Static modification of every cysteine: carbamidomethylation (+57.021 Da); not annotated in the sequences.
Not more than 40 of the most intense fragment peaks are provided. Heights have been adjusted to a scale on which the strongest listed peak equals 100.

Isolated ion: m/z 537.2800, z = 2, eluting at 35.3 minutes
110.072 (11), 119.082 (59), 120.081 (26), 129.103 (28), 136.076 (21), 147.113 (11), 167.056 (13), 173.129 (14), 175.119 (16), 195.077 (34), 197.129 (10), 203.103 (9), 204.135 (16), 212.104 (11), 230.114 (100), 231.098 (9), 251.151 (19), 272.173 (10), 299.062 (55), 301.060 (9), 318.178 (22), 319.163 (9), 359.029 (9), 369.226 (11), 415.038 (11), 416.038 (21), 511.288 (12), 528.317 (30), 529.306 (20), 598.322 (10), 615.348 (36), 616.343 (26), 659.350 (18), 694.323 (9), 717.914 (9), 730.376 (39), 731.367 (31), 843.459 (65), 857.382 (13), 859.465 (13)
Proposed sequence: TQIDSPLNGK with an M+1 precursor
Conf.: tentative
Lower-ranked matches: TQ(deam)IDSPLNGK - tentative
Protein's organism: Homo sapiens; Precursor neutral mass: 1072.545 Da (M+1 peak)
What each peak is (first sequence):
mz,ion
230.11,b2
843.46,y8
730.38,y7
615.35,y6
528.32,y5
129.10,y1-H2O
318.18,y3
204.14,y2
511.29,y5-NH3
147.11,y1
212.10,b2-H2O
598.32,y6-NH3

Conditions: The sample was prepared from Homo sapiens. The proteins were cleaved with trypsin. The data were collected using HCD fragmentation.